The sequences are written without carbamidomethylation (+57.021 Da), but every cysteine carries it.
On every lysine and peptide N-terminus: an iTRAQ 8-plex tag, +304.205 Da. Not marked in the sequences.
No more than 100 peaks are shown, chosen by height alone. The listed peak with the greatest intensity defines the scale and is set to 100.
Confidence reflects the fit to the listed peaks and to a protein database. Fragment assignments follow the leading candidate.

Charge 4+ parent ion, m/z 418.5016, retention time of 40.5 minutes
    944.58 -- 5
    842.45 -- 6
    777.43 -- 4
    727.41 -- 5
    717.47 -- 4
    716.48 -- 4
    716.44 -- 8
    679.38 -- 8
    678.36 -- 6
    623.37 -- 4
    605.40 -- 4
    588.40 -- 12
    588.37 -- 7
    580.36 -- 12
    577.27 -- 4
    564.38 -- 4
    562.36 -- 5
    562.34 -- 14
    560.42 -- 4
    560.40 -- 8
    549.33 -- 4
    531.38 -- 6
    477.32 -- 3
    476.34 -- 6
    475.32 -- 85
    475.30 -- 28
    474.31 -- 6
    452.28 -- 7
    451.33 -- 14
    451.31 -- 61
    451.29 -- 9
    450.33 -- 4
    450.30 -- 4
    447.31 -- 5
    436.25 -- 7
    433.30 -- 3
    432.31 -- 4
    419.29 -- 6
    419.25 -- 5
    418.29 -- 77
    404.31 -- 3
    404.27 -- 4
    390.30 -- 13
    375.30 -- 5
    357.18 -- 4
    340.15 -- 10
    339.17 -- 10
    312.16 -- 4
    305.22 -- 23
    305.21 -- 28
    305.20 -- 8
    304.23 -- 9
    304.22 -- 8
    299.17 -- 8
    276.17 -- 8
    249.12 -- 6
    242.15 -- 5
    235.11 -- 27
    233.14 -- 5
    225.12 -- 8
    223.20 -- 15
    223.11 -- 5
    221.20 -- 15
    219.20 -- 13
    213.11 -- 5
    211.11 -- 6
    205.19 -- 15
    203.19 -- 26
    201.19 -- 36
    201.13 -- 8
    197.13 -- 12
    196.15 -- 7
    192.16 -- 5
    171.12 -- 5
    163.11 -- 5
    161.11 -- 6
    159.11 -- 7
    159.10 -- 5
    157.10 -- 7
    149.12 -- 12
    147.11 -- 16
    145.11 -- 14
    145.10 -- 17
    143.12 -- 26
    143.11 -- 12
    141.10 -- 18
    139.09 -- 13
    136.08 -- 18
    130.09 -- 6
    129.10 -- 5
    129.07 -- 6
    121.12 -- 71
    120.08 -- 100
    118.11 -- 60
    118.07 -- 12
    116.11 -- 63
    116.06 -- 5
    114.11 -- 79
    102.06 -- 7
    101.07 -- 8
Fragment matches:
451.31: y1+ +K
580.36: y2+ +E
842.45: y4+ +DF
475.32: b2+ +LG
588.40: b3+ +I
944.58: b6+ +QLD
562.36: y2-H2O+
390.30: a1+
560.40: a3+
299.17: int GIQ
357.18: int QLD
305.21: whole tag
114.11: reporter ion
116.11: reporter ion
118.11: reporter ion
Interpretation: LGIQLDFEK - almost certain
Formula: C63[13C]14H127N17[15N]2O21 | Calculated monoisotopic mass: 1669.9864 Da | Error: -5.5 ppm | Share of listed intensity explained: 31% | Backbone bonds with an ion: 6 of 8 | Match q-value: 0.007 | From protein: Structural maintenance of chromosomes protein (SMC1A, A0ABI7W7H7) | Protein positions: 845-853 | Protein's organism: Felis catus

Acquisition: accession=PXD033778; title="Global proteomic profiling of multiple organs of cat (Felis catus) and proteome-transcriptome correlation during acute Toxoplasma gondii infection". Derived from Felis catus. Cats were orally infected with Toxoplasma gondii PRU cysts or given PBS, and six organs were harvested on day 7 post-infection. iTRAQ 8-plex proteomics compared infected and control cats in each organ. Experimental condition: time: 7 days post-infection. Proteins were proteolysed with trypsin. Acquisition instrument: TripleTOF 5600.